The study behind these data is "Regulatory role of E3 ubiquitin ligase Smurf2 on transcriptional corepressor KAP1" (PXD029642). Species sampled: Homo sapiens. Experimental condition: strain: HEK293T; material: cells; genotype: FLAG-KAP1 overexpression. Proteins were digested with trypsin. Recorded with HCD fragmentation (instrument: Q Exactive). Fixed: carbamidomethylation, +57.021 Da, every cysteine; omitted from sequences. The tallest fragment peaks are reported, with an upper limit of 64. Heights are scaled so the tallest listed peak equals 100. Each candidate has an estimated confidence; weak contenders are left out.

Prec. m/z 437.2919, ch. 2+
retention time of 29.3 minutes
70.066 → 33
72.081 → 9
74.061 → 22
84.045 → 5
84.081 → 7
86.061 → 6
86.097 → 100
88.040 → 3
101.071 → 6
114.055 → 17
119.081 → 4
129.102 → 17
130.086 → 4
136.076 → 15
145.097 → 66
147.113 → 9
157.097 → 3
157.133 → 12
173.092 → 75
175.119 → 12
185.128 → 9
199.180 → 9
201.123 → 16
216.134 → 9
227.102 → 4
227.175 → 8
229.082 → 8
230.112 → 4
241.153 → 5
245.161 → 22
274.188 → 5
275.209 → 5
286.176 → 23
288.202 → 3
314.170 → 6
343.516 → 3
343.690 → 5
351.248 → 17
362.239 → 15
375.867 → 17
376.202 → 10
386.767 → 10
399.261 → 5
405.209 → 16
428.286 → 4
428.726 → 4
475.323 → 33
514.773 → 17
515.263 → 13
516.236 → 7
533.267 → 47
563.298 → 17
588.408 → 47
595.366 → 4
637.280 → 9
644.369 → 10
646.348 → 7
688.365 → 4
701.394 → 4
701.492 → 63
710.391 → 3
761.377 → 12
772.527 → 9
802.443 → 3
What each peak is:
m/z 147.113: y1
m/z 275.209: y2
m/z 362.239: y3
m/z 475.323: y4
m/z 588.408: y5
m/z 701.492: y6
m/z 351.248: y6++
m/z 772.527: y7
m/z 386.767: y7++
m/z 173.092: b2
m/z 286.176: b3
m/z 399.261: b4
m/z 129.102: y1-H2O
m/z 130.086: y1-NH3
m/z 74.061: a1
m/z 145.097: a2
m/z 428.286: prec-H2O++
m/z 157.133: internal AL-CO
m/z 185.128: internal AL
m/z 199.180: internal LL-CO
m/z 201.123: internal LS
m/z 216.134: internal SK
m/z 227.175: internal LL
m/z 84.081: imm K-NH3
m/z 86.097: imm L/I
Putative IDs:
1. TALLLSKK, 99%
Molecular formula: C40H76N10O11
Matched intensity: 61%
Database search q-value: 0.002
Precursor neutral mass: 872.569 Da
Termini: one end was not made by the enzyme
Residues the ladder does not order: none